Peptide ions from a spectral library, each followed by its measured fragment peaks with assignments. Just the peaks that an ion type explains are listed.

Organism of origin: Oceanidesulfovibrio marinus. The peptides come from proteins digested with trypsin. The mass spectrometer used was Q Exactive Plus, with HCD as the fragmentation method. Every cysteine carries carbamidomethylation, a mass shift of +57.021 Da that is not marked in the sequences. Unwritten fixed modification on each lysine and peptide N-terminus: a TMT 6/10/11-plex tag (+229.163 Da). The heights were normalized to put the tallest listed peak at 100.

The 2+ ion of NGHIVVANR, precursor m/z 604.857
mz=865.502 int=14 [y8]
mz=849.515 int=12 [b6]
mz=750.447 int=17 [b5]
mz=651.381 int=16 [b4]
mz=596.344 int=41 [parent-17^2+]
mz=595.850 int=21 [parent-18^2+]
mz=558.336 int=11 [y5]
mz=538.292 int=23 [b3]
mz=425.259 int=13 [b6^2+]
mz=401.234 int=11 [b2]
mz=375.727 int=28 [b5^2+]
mz=344.214 int=14 [b1]
mz=326.192 int=25 [b4^2+]
mz=230.170 int=56 [intact tag]
mz=175.119 int=100 [y1]
mz=158.092 int=14 [y1-17]
mz=112.087 int=15 [Imm-R-17]
Probability correct: 99%

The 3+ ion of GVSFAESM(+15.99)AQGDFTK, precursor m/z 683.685
mz=995.535 int=16 [y7]
mz=990.507 int=25 [b8-64]
mz=924.497 int=18 [y6]
mz=907.471 int=36 [b7]
mz=889.461 int=24 [b7-18]
mz=820.439 int=65 [b6]
mz=796.439 int=86 [y5]
mz=739.418 int=26 [y4]
mz=691.397 int=50 [b5]
mz=624.391 int=56 [y3]
mz=620.359 int=42 [b4]
mz=477.323 int=63 [y2]
mz=454.240 int=15 [y6-17^2+]
mz=453.747 int=13 [y6-18^2+]
mz=376.275 int=100 [y1]
mz=235.074 int=21 [int(SM(+15.99))]
mz=230.170 int=60 [intact tag]
mz=217.064 int=17 [int(SM(+15.99)-18)]
mz=120.081 int=22 [Imm-F]
Probability correct: 99%